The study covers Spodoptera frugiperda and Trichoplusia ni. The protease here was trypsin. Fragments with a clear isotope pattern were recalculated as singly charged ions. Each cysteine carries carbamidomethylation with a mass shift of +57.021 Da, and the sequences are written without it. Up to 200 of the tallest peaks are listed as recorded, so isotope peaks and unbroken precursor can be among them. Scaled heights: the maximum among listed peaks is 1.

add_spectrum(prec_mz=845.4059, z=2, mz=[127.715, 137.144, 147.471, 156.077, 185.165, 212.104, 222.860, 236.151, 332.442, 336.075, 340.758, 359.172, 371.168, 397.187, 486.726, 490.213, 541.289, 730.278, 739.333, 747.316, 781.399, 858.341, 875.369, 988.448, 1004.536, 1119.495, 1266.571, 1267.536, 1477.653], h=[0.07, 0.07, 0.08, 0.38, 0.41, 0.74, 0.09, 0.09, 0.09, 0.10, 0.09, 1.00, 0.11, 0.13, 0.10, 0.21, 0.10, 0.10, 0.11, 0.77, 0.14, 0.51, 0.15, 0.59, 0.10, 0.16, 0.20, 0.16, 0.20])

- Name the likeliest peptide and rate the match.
  VIPNFMLQGGDFTNH
Chance of being right: 0.99
Other contenders: none found

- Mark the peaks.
  359.172	internal-PNF
747.316	y7
212.104	internal-PN
988.448	y9
858.341	y8-17
185.165	a2
156.077	y1
490.213	internal-PNFM
1266.571	y11
1477.653	y13
1119.495	y10
875.369	y8
739.333	y13^2
371.168	y3
730.278	y7-17

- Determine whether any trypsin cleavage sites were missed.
  No missed sites.

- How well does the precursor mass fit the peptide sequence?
  The m/z should be 845.4063 in theory, so the error is -0.5 ppm.